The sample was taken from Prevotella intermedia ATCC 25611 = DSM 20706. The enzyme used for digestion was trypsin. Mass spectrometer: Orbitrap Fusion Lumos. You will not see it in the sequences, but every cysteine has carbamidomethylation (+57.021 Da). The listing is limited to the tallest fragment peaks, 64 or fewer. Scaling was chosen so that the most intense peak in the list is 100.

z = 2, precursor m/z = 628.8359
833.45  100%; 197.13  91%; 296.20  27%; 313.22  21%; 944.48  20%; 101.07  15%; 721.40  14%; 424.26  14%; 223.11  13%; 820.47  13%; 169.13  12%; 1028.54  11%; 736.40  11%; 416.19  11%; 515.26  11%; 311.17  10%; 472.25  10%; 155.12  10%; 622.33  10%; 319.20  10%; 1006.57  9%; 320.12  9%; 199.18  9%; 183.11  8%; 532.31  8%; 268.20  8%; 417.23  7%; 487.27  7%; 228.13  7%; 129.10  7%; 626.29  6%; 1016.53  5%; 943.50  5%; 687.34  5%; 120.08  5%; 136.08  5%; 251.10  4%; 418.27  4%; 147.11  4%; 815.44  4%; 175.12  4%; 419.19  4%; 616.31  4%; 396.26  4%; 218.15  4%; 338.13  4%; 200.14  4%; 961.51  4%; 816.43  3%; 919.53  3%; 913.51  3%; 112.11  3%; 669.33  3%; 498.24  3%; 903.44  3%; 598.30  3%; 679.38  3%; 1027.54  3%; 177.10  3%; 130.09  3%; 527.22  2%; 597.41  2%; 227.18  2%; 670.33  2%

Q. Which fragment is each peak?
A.
175.12 → y1
622.33 → y6
721.40 → y7
820.47 → y8
919.53 → y9
1006.57 → y10
251.10 → b2
338.13 → b3
320.12 → b3-H2O
419.19 → b4-H2O
223.11 → a2
120.08 → Imm-F
136.08 → Imm-Y

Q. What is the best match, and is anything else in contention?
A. SYSVVVGSFGVR
Estimated confidence: 99%

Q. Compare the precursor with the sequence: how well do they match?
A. The deviation from the calculated m/z of 628.8353 is +0.9 ppm.

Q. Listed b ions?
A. b2 and b3.

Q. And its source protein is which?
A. SPOR domain-containing protein (PIOMA14_I_0526, A0A0S3UHU6), residues 108 to 119 (not unique: other genes encoding it, 6).

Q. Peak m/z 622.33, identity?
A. At m/z 622.33 the ion is y6, which denotes the last 6 residues (GSFGVR), charge 1+.